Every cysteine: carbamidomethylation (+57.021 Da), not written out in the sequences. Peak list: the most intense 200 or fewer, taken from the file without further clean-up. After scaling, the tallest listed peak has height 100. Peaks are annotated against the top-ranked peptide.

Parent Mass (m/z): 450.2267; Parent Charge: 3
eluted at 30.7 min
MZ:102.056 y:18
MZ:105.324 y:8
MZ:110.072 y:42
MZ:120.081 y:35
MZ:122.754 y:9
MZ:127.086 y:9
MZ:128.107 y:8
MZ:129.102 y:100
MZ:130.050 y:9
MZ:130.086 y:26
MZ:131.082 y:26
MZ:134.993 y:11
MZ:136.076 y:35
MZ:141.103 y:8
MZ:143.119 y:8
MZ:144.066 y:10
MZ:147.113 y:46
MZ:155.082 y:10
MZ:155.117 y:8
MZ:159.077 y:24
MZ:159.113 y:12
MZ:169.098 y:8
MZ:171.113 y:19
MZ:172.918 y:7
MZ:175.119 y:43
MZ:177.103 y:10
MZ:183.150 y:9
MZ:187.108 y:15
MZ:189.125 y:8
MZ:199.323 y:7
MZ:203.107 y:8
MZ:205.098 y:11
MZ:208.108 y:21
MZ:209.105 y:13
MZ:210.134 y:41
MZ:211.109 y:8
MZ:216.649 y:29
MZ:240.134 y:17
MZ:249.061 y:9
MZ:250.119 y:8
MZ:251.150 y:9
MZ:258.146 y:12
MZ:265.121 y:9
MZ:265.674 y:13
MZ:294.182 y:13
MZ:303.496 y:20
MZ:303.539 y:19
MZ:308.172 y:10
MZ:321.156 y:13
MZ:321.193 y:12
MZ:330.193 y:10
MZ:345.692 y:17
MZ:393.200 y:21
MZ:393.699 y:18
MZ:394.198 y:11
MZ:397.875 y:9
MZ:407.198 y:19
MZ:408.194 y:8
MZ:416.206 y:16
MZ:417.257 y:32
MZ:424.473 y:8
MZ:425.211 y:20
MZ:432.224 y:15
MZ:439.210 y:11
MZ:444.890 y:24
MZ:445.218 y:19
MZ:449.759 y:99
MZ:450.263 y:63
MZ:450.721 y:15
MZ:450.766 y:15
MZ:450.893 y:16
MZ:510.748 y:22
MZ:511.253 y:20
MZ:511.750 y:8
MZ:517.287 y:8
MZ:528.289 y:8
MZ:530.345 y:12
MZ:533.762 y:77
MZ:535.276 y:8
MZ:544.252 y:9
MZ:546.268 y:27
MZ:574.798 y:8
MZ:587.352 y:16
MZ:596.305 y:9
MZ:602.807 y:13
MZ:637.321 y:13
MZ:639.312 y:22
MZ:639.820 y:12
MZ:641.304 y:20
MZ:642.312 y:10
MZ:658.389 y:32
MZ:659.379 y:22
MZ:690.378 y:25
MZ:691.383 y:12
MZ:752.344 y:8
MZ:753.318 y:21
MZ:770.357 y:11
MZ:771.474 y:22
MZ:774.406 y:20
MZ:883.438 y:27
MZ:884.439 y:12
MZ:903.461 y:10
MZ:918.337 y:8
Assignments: y1 +K at 147.113; y3 +ME at 407.198; y4 +H at 544.252; y5 +P at 641.304; y5 2+ at 321.156; y6 +E at 770.357; y7 +L at 883.438; y8 2+ +H at 510.748; y9 2+ +A at 546.268; y11 2+ +SV at 639.312; b2 +AS at 159.077; b3 +V at 258.146; y1-H2O at 129.102; y1-NH3 at 130.086; y6-H2O at 752.344; y6-NH3 at 753.318; b3-H2O at 240.134; a2 at 131.082; internal-VAH at 308.172; imm E at 102.056; imm H at 110.072; y8 2+ isotope at 511.253; y8 2+ 2nd isotope at 511.750; y5 isotope at 642.312; y7 isotope at 884.439
Top hit: ASVAHLEPHMEK, probability 0.99
Modifications: none
Calculated monoisotopic mass: 1347.6605 Da
Mass error: -1.7 ppm
Bonds covered: 10 of 11

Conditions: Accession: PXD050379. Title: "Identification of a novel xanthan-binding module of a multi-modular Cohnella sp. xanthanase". organism=Cohnella sp. Culture supernatants in LDS buffer, short NuPAGE run, in-gel trypsin digestion; nanoLC C18 110 min gradient on Q Exactive HF-X, positive DDA HCD; MaxQuant LFQ. Experimental condition: strain: 56 VKM B-36720; genome: JAZDQE000000000; material: culture supernatant (secretome); extract: in-gel tryptic digest. Cleavage enzyme: trypsin. Fragmented using HCD.